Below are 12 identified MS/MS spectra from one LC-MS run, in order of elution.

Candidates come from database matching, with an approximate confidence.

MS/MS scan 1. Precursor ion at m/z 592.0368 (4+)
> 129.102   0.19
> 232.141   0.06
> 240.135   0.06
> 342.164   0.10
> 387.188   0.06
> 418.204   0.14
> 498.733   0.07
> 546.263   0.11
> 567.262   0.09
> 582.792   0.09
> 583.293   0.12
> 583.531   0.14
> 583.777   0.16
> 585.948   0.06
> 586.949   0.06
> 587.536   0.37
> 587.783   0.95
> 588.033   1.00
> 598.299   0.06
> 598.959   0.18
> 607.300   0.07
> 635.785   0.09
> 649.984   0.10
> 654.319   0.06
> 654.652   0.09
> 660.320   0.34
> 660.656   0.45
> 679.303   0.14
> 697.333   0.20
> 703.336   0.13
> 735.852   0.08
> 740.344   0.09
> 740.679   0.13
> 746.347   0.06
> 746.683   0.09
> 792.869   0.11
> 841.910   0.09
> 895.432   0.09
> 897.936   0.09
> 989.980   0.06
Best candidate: KEEPSPLNLSHHTPDHQGEGR (very high)
Mass error: -1.1 ppm
Matched peaks: 588.033 [parent-NH3++++ M+1] | 587.783 [parent-NH3++++] | 660.656 [y18+++ M+1] | 587.536 [parent-H2O++++] | 660.320 [y18+++] | 598.959 [y16+++] | 418.204 [y4] | 679.303 [y12++] | 703.336 [y19+++] | 792.869 [y14++] | 546.263 [y5] | 649.984 [b17+++] | 342.164 [y6++] | 746.683 [y20+++ M+1] | 567.262 [y10++] | 841.910 [b15++] | 635.785 [y11++] | 897.936 [y16++] | 735.852 [y13++] | 498.733 [y9++] | 607.300 [b16+++] | 232.141 [y2] | 387.188 [b3] | 240.135 [b2-H2O] | 746.347 [y20+++] | 989.980 [y18++]

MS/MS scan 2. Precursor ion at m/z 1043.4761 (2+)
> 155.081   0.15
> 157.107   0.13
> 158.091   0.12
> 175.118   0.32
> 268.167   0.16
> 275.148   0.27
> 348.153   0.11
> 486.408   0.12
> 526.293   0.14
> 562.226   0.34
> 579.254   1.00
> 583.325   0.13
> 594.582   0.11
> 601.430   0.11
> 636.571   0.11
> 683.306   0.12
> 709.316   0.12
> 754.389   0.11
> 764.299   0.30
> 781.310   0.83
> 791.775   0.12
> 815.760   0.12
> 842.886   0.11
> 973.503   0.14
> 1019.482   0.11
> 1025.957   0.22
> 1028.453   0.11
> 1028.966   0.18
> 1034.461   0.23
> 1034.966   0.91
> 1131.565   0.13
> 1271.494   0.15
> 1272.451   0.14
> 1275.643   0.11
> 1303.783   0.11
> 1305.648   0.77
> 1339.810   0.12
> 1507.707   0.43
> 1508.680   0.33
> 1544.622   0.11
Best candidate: RYSGDSDSSASSAQSGPLGTR (high)
Mass error: +0.8 ppm
Matched peaks: 579.254 [b5] | 1034.966 [parent-NH3++] | 781.310 [b7] | 1305.648 [y14] | 1507.707 [y16] | 562.226 [b5-NH3] | 175.118 [y1] | 764.299 [b7-NH3] | 1034.461 [parent-H2O++] | 268.167 [internal-GPL] | 155.081 [internal-GP] | 1271.494 [b13] | 973.503 [y10] | 526.293 [y5-NH3] | 583.325 [y6-NH3] | 157.107 [y1-H2O] | 1131.565 [y12] | 158.091 [y1-NH3]

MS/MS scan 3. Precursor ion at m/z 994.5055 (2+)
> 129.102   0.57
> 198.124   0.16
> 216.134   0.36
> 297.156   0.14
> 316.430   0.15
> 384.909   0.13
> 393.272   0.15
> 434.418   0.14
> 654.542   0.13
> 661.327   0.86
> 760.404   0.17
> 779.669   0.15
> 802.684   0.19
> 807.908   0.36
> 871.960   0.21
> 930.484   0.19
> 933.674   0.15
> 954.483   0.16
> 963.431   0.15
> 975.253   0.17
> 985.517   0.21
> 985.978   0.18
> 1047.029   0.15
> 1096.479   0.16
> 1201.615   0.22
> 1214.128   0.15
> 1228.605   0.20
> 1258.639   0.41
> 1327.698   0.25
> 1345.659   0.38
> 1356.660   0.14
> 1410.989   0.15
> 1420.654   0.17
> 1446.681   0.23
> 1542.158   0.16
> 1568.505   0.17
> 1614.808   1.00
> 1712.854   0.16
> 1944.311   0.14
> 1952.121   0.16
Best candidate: ASSKPATSGPSSAVVPNTSSR (high)
Mass error: -0.3 ppm
Matched peaks: 1614.808 [y17] | 661.327 [y6] | 1258.639 [y13] | 1345.659 [y14] | 216.134 [internal-SK] | 807.908 [y17++] | 1327.698 [b15] | 1201.615 [y12] | 871.960 [y18++] | 985.517 [parent-H2O++] | 1228.605 [b14] | 930.484 [y9] | 985.978 [parent-NH3++] | 760.404 [y7] | 198.124 [internal-SK-H2O]

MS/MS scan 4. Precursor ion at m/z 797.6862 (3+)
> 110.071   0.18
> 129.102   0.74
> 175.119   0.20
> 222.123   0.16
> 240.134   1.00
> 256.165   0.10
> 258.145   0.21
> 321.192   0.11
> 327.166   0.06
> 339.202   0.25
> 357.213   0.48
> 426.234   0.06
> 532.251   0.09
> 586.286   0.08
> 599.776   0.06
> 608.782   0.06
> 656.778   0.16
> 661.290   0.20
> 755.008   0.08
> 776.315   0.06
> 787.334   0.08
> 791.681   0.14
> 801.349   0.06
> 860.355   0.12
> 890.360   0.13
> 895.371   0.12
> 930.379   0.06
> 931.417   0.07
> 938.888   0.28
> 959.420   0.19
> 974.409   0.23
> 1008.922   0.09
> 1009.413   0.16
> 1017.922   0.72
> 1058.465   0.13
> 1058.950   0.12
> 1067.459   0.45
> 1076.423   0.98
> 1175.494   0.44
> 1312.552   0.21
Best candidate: EKVSASSENFHVGENDENQDR (very high)
Mass error: -0.1 ppm
Matched peaks: 240.134 [b2-H2O] | 1076.423 [y9] | 1017.922 [y18++] | 357.213 [b3] | 1067.459 [y19++] | 1175.494 [y10] | 938.888 [y16++] | 339.202 [b3-H2O] | 974.409 [y17++] | 1312.552 [y11] | 258.145 [b2] | 661.290 [y5] | 175.119 [y1] | 110.071 [Imm-H] | 1009.413 [y18-NH3++] | 656.778 [y11++] | 791.681 [parent-H2O+++] | 890.360 [y7] | 1058.950 [y19-NH3++] | 895.371 [y15++] | 532.251 [y4] | 1008.922 [y18-H2O++] | 787.334 [y13++] | 599.776 [b11-H2O++] | 930.379 [y16-NH3++] | 776.315 [y6] | 608.782 [b11++] | 426.234 [b4-H2O]

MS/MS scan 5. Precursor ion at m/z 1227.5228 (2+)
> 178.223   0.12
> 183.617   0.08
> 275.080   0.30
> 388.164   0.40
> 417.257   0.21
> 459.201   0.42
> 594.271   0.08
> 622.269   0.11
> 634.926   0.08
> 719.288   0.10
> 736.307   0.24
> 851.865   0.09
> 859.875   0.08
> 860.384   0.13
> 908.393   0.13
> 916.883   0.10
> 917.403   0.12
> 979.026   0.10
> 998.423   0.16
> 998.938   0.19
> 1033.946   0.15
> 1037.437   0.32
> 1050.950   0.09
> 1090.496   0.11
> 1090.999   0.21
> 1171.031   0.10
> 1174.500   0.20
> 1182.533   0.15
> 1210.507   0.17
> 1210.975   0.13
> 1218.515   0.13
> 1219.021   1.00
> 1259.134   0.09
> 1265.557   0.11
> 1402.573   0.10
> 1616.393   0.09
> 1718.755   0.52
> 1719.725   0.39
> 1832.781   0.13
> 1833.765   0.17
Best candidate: NC[+57.0215]IAYNPNGNALDESC[+57.0215]EDKNR (high)
Mass error: -1.0 ppm
Matched peaks: 1219.021 [parent-NH3++] | 1718.755 [y15] | 459.201 [b4] | 388.164 [b3] | 1037.437 [y8] | 275.080 [b2] | 736.307 [b6] | 1090.999 [y19++ M+1] | 417.257 [y3] | 998.423 [y17++] | 1033.946 [y18++] | 1218.515 [parent-H2O++] | 1832.781 [y16] | 860.384 [y15++ M+1] | 908.393 [y7] | 622.269 [b5] | 1090.496 [y19++] | 1265.557 [y10] | 916.883 [y16++] | 719.288 [b6-NH3] | 594.271 [a5] | 859.875 [y15++]

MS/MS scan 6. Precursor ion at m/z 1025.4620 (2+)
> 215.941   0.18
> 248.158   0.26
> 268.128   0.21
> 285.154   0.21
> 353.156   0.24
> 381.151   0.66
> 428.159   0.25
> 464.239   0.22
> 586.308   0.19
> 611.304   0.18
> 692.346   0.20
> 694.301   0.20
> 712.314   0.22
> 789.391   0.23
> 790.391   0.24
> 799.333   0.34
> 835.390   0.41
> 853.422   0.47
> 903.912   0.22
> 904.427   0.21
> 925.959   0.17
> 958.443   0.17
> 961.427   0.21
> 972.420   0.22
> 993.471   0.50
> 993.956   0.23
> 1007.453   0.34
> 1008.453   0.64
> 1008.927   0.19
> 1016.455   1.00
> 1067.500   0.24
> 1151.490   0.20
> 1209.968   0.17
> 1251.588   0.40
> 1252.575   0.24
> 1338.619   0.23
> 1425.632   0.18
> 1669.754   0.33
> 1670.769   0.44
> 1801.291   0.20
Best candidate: AGDHPFSSPSPASGGSFSETK (very high)
Mass error: +0.9 ppm
Matched peaks: 1016.455 [parent-H2O++] | 381.151 [b4] | 1670.769 [y17 M+1] | 835.390 [y17++] | 1251.588 [y13] | 799.333 [b8] | 1669.754 [y17] | 248.158 [y2] | 1067.500 [y11] | 353.156 [a4] | 1338.619 [y14] | 712.314 [b7] | 903.912 [y18++] | 464.239 [y4] | 961.427 [y19++] | 1151.490 [b12] | 694.301 [b7-H2O] | 1425.632 [y15] | 611.304 [y5]

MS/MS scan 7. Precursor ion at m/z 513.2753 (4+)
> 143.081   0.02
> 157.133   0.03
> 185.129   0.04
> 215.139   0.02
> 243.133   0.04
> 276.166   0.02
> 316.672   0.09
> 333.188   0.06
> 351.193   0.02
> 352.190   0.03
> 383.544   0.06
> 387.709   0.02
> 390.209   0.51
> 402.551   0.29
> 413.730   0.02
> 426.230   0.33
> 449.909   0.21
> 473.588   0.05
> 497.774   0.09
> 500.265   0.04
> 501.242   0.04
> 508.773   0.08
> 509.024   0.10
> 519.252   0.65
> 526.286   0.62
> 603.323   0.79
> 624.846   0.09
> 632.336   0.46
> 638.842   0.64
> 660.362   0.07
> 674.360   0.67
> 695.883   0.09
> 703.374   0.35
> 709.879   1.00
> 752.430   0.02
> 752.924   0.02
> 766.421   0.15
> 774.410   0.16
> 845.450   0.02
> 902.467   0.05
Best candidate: RRSPESLPAGPGAAALEGGTR (very high)
Mass error: +0.3 ppm
Matched peaks: 709.879 [b15++] | 603.323 [b12++] | 674.360 [b14++] | 519.252 [y5] | 638.842 [b13++] | 526.286 [b10++] | 390.209 [y4] | 632.336 [y6] | 703.374 [y7] | 426.230 [b13+++] | 402.551 [b12+++] | 449.909 [b14+++] | 774.410 [y8] | 766.421 [b16++] | 509.024 [parent-NH3++++] | 316.672 [y6++] | 497.774 [b9++] | 508.773 [parent-H2O++++] | 660.362 [y15-H2O++] | 383.544 [b11+++] | 333.188 [y3] | 902.467 [y10] | 473.588 [b15+++] | 500.265 [y11++] | 243.133 [internal-LE] | 501.242 [y5-H2O] | 185.129 [internal-AL] | 157.133 [internal-AL-CO] | 352.190 [y7++] | 215.139 [internal-LE-CO] | 845.450 [y9] | 413.730 [b7++] | 143.081 [internal-AA] | 351.193 [b10+++] | 276.166 [y2] | 387.709 [y8++]

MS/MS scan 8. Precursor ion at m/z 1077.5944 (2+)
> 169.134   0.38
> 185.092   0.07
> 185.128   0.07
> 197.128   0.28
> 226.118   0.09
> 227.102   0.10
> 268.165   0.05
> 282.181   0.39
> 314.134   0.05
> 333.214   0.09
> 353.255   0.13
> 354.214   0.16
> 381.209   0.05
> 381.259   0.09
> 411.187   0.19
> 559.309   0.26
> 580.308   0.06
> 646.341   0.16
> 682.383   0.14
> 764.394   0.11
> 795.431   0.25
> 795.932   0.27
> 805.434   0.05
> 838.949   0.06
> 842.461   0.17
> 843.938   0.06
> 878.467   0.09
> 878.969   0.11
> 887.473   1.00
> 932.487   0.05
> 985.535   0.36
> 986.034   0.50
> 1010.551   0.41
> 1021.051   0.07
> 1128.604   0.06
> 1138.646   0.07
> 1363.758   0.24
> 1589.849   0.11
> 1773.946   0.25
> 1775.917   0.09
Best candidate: LAPVPSPEPQKPAPVSPESVK (very high)
Mass error: +0.5 ppm
Matched peaks: 887.473 [y17++] | 986.034 [y19++ M+1] | 1010.551 [y10] | 282.181 [b3] | 169.134 [internal-PV-CO] | 985.535 [y19++] | 197.128 [internal-PV] | 795.932 [y15++ M+1] | 559.309 [y5] | 1773.946 [y17] | 795.431 [y15++] | 1363.758 [y13] | 411.187 [internal-PSPE] | 842.461 [y8] | 354.214 [internal-PQK] | 646.341 [y6] | 682.383 [y13++] | 878.969 [y17-H2O++ M+1] | 1589.849 [y15] | 227.102 [internal-PE] | 333.214 [y3] | 878.467 [y17-H2O++] | 226.118 [internal-PQ] | 1021.051 [y20++] | 185.128 [b2] | 1138.646 [y11] | 185.092 [internal-PS] | 580.308 [internal-PEPQK] | 838.949 [y16++] | 268.165 [internal-APV] | 314.134 [internal-SPE]

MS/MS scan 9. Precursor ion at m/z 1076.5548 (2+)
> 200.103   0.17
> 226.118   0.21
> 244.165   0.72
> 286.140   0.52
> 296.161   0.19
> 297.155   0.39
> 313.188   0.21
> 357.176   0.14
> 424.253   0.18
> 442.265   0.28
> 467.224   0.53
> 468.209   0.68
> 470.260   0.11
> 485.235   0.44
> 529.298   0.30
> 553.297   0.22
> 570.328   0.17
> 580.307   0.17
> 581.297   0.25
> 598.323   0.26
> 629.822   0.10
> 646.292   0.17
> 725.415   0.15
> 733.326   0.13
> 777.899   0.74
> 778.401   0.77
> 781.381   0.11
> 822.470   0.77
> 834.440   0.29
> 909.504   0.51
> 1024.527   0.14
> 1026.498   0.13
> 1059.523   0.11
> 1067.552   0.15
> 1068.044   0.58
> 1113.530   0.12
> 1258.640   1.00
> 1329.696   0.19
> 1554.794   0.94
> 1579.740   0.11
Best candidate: QALGDIPQAPHDSPPVSPTPK (very high)
Mass error: -0.5 ppm
Matched peaks: 1258.640 [y12] | 1554.794 [y15] | 778.401 [y15++ M+1] | 822.470 [y8] | 777.899 [y15++] | 244.165 [y2] | 468.209 [b5-NH3] | 1068.044 [parent-NH3++] | 467.224 [b5-H2O] | 286.140 [internal-LGD] | 909.504 [y9] | 485.235 [b5] | 297.155 [internal-PQA] | 529.298 [y5] | 834.440 [y16++] | 442.265 [y4] | 598.323 [b6] | 581.297 [y11++] | 313.188 [b3] | 226.118 [internal-PQ] | 296.161 [b3-NH3] | 424.253 [y4-H2O] | 200.103 [b2] | 570.328 [a6] | 646.292 [internal-PQAPHD] | 580.307 [b6-H2O] | 725.415 [y7] | 1067.552 [parent-H2O++] | 357.176 [internal-ALGD] | 1024.527 [y10] | 629.822 [y12++]

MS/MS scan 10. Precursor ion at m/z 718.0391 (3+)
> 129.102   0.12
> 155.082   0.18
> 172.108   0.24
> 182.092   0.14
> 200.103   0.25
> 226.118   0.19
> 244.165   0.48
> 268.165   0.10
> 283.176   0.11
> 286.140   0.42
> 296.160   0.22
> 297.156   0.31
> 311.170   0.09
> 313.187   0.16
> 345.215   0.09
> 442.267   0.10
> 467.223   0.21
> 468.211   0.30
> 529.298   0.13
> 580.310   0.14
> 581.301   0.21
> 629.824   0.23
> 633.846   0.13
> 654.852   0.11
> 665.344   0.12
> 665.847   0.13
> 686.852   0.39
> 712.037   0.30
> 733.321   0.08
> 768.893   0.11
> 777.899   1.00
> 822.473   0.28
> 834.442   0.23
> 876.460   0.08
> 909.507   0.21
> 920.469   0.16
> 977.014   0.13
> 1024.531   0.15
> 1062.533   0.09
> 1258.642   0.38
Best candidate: QALGDIPQAPHDSPPVSPTPK (very high)
Mass error: -0.3 ppm
Matched peaks: 777.899 [y15++] | 244.165 [y2] | 286.140 [internal-LGD] | 1258.642 [y12] | 297.156 [internal-PQA] | 712.037 [parent-H2O+++] | 468.211 [b5-NH3] | 822.473 [y8] | 200.103 [b2] | 172.108 [a2] | 834.442 [y16++] | 629.824 [y12++] | 296.160 [b3-NH3] | 581.301 [y11++] | 909.507 [y9] | 467.223 [b5-H2O] | 226.118 [internal-PQ] | 313.187 [b3] | 920.469 [y18++] | 1024.531 [y10] | 580.310 [b6-H2O] | 182.092 [b2-H2O] | 977.014 [y19++] | 529.298 [y5] | 665.847 [y13++ M+1] | 665.344 [y13++] | 129.102 [y1-H2O] | 768.893 [y15-H2O++] | 442.267 [y4] | 345.215 [y3] | 876.460 [b9-H2O]

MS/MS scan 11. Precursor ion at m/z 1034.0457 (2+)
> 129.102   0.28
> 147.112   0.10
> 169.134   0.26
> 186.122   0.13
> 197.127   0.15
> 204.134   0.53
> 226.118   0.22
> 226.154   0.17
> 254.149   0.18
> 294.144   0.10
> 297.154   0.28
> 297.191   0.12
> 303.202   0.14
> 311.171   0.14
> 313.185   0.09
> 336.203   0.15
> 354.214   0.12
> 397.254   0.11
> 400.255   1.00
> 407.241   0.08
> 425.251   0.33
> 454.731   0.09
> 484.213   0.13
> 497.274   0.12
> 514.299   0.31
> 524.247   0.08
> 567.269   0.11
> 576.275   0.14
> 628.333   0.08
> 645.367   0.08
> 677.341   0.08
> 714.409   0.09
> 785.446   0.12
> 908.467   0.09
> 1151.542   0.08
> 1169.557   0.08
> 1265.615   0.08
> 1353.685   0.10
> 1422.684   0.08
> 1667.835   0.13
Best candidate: KPQAPSNNASSSLASLNPVGK (very high)
Mass error: +0.6 ppm
Matched peaks: 400.255 [y4] | 204.134 [y2] | 425.251 [b4] | 514.299 [y5] | 297.154 [internal-PQA] | 129.102 [y1-H2O] | 169.134 [internal-PV-CO] | 226.118 [internal-PQ] | 254.149 [internal-PVG] | 226.154 [b2] | 336.203 [b3-H2O] | 197.127 [internal-PV] | 311.171 [internal-NPV] | 303.202 [y3] | 576.275 [b12-H2O++] | 186.122 [y2-H2O] | 484.213 [internal-PSNNA] | 1667.835 [b17] | 497.274 [y5-NH3] | 785.446 [y8] | 354.214 [b3] | 397.254 [a4] | 1353.685 [b14] | 147.112 [y1] | 714.409 [y7] | 908.467 [b9] | 1422.684 [b15-H2O] | 677.341 [b14++] | 1169.557 [b12] | 407.241 [b4-H2O] | 1151.542 [b12-H2O] | 1265.615 [b13-NH3]

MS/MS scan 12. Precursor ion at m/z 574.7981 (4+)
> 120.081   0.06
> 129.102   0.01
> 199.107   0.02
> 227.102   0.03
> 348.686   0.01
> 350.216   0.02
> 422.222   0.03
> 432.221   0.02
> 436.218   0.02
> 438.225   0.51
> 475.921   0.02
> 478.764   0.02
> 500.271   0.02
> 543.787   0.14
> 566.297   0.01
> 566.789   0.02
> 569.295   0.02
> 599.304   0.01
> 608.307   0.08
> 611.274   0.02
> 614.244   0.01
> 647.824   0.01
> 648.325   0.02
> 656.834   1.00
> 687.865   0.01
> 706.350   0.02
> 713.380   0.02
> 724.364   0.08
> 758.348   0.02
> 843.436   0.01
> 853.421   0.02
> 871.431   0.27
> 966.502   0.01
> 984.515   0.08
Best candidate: ALSHDSIFIPESGQDATRPVR (high)
Mass error: +1.1 ppm
Matched peaks: 656.834 [y12++] | 438.225 [y12+++] | 871.431 [b8] | 543.787 [y10++] | 608.307 [y11++] | 984.515 [b9] | 724.364 [b7] | 120.081 [Imm-F] | 227.102 [internal-PE] | 713.380 [y13++] | 648.325 [y12-NH3++] | 706.350 [b7-H2O] | 436.218 [b8++] | 350.216 [y6++] | 853.421 [b8-H2O] | 500.271 [y9++] | 475.921 [y13+++] | 199.107 [internal-PE-CO] | 611.274 [b6] | 647.824 [y12-H2O++] | 843.436 [a8] | 614.244 [internal-PESGQD] | 599.304 [y11-H2O++] | 966.502 [b9-H2O]

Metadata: The spectra were recorded with HCD fragmentation. Sample: chemically synthesised peptides.